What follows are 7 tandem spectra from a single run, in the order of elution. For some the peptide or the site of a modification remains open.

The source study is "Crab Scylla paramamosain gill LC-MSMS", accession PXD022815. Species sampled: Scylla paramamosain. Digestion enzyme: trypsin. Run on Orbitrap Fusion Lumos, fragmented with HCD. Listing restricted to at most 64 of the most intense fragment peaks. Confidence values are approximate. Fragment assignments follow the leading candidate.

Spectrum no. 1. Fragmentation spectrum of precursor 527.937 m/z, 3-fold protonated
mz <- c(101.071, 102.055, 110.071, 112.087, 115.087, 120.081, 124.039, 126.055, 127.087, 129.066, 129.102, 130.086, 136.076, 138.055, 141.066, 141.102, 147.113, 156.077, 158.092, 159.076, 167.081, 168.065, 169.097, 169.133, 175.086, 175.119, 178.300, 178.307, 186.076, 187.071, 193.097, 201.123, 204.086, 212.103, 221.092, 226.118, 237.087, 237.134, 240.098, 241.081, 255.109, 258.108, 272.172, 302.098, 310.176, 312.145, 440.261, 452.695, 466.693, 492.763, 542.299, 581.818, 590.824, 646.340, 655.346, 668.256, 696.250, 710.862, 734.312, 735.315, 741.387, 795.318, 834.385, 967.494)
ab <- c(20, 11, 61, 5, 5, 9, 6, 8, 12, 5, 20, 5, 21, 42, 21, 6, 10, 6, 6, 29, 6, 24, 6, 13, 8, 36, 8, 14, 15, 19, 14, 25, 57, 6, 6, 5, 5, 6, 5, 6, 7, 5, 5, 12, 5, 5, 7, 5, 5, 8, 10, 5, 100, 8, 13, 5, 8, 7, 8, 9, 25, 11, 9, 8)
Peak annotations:
* 101.071 = imm Q
* 102.055 = imm E
* 112.087 = imm R-NH3
* 158.092 = y1-NH3
* 175.119 = y1
* 255.109 = b3-H2O
* 440.261 = PVSR internal
* 492.763 = y9^2
* 542.299 = y10^2
* 581.818 = y11-H2O^2
* 590.824 = y11^2
* 646.340 = y12-H2O^2
* 655.346 = y12^2
* 710.862 = y13-NH3^2
* 741.387 = y7
* 967.494 = y9-NH3
Peptide: GSQEPVSRPPTSPSR (confidence 0.90)

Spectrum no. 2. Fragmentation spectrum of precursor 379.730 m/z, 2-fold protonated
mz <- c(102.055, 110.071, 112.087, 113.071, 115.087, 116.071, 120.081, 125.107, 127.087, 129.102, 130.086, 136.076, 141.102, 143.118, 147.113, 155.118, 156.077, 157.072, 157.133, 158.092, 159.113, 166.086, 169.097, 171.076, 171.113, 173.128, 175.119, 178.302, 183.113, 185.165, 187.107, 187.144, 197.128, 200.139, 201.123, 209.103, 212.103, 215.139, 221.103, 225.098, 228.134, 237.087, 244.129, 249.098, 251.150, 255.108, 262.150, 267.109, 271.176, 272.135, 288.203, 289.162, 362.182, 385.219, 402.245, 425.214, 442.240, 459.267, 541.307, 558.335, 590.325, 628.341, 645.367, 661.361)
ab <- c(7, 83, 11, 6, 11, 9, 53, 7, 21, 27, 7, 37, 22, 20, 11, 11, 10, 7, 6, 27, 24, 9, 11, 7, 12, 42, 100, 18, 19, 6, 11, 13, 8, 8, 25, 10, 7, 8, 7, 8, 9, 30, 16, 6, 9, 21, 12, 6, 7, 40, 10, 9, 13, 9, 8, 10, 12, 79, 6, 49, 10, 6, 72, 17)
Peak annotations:
* 112.087 = imm R-NH3
* 143.118 = GL-CO internal
* 158.092 = y1-NH3
* 159.113 = SV-CO internal
* 169.097 = SV-H2O internal
* 171.113 = GL internal
* 173.128 = a2
* 175.119 = y1
* 183.113 = b2-H2O
* 187.107 = SV internal
* 200.139 = LN-CO internal
* 201.123 = b2
* 228.134 = LN internal
* 244.129 = SVG internal
* 272.135 = y2-NH3
* 289.162 = y2
* 385.219 = y3-NH3
* 402.245 = y3
* 442.240 = y4-NH3
* 459.267 = y4
* 541.307 = y5-NH3
* 558.335 = y5
* 628.341 = y6-NH3
* 645.367 = y6
Peptide: LSVGLNR (confidence 0.98)

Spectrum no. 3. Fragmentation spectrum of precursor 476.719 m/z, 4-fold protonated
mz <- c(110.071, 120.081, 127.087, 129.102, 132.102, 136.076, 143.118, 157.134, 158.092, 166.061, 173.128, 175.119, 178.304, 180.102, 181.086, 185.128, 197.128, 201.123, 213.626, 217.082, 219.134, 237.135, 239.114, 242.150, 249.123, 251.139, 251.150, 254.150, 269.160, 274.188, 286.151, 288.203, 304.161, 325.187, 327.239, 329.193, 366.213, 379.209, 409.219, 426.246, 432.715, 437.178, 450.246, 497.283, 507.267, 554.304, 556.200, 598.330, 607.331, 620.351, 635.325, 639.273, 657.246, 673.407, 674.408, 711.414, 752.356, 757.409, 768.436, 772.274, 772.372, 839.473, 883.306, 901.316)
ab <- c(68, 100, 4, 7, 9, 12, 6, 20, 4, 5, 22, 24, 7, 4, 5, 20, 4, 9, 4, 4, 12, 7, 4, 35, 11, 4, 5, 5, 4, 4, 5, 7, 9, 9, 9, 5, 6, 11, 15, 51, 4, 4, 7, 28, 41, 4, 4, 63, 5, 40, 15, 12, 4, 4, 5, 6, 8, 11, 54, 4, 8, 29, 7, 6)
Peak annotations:
* 110.071 = imm H
* 120.081 = imm F
* 158.092 = y1-NH3
* 175.119 = y1
* 249.123 = a2
* 286.151 = y2-NH3
* 379.209 = y6^2
* 450.246 = y3
* 507.267 = y4
* 620.351 = y5
* 757.409 = y6
Peptide: FEDTHSESDVHLGFQR (confidence 0.90)

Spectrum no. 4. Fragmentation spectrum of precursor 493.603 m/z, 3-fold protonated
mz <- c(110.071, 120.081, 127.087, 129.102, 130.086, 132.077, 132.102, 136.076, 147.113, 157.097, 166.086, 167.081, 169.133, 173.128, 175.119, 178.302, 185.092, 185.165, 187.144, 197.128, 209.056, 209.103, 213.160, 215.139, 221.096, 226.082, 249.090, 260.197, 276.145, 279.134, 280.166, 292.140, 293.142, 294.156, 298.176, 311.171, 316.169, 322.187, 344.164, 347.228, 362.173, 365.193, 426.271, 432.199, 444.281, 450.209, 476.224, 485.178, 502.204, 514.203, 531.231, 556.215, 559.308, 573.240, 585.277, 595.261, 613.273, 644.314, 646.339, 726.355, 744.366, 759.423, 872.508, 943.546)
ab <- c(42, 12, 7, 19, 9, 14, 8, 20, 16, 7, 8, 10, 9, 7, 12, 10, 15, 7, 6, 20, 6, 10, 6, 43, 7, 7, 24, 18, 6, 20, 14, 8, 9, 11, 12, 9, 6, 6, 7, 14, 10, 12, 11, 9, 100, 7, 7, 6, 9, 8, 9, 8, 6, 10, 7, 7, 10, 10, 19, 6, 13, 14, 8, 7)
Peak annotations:
* 110.071 = imm H
* 129.102 = y1-H2O
* 130.086 = y1-NH3
* 147.113 = y1
* 226.082 = b2-NH3
* 260.197 = y2
* 280.166 = PSL-H2O internal
* 294.156 = GVH internal
* 298.176 = PSL internal
* 322.187 = HAL internal
* 347.228 = y3
* 365.193 = GVHA internal
* 426.271 = y4-H2O
* 444.281 = y4
* 559.308 = y5
* 646.339 = y6
* 759.423 = y7
* 872.508 = y8
* 943.546 = y9
Peptide: NQGVHALLSDPSLK (confidence 0.99)

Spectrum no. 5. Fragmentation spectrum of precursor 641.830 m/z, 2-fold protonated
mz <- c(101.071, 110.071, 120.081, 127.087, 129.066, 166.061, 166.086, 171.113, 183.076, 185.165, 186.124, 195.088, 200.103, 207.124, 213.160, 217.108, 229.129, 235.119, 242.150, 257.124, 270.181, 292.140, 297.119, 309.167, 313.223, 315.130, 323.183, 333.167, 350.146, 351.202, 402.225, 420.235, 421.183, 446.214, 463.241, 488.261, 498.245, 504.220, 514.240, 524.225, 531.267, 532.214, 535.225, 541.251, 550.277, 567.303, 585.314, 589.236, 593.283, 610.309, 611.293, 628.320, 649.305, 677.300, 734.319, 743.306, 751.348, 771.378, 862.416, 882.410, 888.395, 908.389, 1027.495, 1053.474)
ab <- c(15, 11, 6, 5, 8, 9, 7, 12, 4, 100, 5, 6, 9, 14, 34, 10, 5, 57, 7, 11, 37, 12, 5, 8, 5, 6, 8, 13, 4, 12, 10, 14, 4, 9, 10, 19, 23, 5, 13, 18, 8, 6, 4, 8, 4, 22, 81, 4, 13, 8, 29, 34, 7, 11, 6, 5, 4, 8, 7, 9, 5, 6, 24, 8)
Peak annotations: none
Peptide: not identified

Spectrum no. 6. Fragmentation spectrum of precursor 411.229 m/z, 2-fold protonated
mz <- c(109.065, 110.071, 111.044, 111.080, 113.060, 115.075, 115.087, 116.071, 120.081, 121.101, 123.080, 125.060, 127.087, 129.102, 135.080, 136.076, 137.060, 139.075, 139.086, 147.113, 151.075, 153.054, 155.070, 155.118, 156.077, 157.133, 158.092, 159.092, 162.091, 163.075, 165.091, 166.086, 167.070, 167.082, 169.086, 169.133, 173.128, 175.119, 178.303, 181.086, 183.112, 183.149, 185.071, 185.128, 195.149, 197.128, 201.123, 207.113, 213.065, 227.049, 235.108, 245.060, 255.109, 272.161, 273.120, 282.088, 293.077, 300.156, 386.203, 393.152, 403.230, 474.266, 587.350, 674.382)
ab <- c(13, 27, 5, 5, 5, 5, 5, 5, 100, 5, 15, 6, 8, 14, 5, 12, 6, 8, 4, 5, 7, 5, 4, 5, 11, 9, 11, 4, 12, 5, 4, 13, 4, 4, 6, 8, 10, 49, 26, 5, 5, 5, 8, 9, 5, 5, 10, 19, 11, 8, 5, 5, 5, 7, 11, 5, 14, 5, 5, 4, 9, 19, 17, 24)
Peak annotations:
* 120.081 = imm F
* 158.092 = y1-NH3
* 175.119 = y1
* 207.113 = a2
* 235.108 = b2
* 272.161 = SLA internal
* 273.120 = y2-NH3
* 300.156 = ALD internal
* 386.203 = y3-NH3
* 403.230 = y3
* 474.266 = y4
* 587.350 = y5
* 674.382 = y6
Peptide: FSLALDR (confidence 0.85)

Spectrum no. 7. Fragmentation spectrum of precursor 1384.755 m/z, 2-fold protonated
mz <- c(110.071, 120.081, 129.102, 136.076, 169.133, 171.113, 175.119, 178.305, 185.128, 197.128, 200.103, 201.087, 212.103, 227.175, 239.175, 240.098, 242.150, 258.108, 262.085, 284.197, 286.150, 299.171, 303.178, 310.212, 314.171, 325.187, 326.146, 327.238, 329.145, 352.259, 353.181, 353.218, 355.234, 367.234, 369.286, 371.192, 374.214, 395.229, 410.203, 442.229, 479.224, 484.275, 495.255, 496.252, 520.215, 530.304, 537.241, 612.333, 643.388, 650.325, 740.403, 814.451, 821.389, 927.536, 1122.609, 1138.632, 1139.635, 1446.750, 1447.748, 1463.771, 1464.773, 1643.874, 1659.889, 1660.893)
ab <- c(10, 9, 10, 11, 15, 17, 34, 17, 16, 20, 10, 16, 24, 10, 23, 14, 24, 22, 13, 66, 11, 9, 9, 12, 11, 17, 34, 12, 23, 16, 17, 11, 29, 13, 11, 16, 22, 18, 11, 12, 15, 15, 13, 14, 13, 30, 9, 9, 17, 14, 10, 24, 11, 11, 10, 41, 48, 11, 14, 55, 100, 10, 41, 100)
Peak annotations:
* 171.113 = b2
* 175.119 = y1
* 212.103 = PGG internal
* 284.197 = b3
* 286.150 = y2-NH3
* 299.171 = QLG internal
* 303.178 = y2
* 314.171 = LAE internal
* 325.187 = PNL internal
* 326.146 = NPN internal
* 329.145 = AEQ internal
* 353.181 = EQL-H2O internal
* 355.234 = GLLA internal
* 371.192 = EQL internal
* 374.214 = y3
* 442.229 = LAEQ internal
* 496.252 = PNLGN internal
* 530.304 = y5
* 537.241 = PGGNPN internal
* 643.388 = y6
* 740.403 = y7-NH3
* 814.451 = y8
* 927.536 = y9
* 1138.632 = y11
* 1139.635 = y11 iso1
* 1446.750 = y15-NH3
* 1447.748 = y15-NH3 iso1
* 1463.771 = y15
* 1659.889 = y17
Peptide: LGLLAEQLGVDPVPGGNPNLGNIGVAQR (confidence 0.90)